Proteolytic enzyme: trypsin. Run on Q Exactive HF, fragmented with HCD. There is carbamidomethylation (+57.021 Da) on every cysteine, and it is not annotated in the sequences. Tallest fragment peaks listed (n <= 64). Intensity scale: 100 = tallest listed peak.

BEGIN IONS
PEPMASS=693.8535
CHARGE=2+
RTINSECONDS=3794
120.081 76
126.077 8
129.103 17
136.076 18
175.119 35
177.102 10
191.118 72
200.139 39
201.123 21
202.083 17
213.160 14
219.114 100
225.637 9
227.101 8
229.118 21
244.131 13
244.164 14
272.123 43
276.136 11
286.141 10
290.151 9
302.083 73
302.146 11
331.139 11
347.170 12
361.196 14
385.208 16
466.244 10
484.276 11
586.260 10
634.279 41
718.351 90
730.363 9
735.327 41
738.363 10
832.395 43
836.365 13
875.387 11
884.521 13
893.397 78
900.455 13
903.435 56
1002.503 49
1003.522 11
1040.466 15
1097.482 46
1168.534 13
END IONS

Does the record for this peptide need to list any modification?
Yes, report deamidation on N1.

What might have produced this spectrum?
1. N[Deamidated]GVIVANPPYGER (confidence 98%)

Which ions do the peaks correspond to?
  175.119 y1
  718.351 y6
  832.395 y7
  903.435 y8
  1002.503 y9
  272.123 b3
  385.208 b4
  484.276 b5
  244.131 a3
  136.076 Y immonium

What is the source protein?
RNA methyltransferase (BSQ49_07175, A0A3S6QPT3, Liquorilactobacillus hordei), residues 297 to 309.